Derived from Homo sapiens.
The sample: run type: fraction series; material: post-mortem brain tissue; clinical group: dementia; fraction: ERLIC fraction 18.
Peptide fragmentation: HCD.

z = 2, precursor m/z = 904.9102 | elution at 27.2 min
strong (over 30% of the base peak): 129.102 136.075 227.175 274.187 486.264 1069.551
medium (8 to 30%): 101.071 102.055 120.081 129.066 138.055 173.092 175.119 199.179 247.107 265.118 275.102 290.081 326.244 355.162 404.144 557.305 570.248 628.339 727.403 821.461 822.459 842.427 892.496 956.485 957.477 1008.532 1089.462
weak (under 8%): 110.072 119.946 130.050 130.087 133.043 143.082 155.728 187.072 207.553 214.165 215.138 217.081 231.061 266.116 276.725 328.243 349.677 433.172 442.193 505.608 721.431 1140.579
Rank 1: EYEC[Carbamidomethyl]SALNDVAAPDVR 99%
PTMs: carbamidomethylation on C4
Elemental formula: C75H117N21O29S
Calculated mass: 1807.8047 Da
Precursor mass error: +0.6 ppm
Share of listed intensity explained: 52%
Interpreted peaks:
| m/z | ion |
|---|---|
| 102.055 | a1 |
| 133.043 | imm C(cam) |
| 136.075 | imm Y |
| 143.082 | internal-AA |
| 175.119 | y1 |
| 265.118 | a2 |
| 274.187 | y2 |
| 275.102 | b2-H2O |
| 290.081 | internal-EC[Carbamidomethyl] |
| 355.162 | internal-AAPD |
| 404.144 | b3-H2O |
| 486.264 | y4 |
| 557.305 | y5 |
| 628.339 | y6 |
| 727.403 | y7 |
| 842.427 | y8 |
| 956.485 | y9 |
| 1069.551 | y10 |
| 1140.579 | y11 |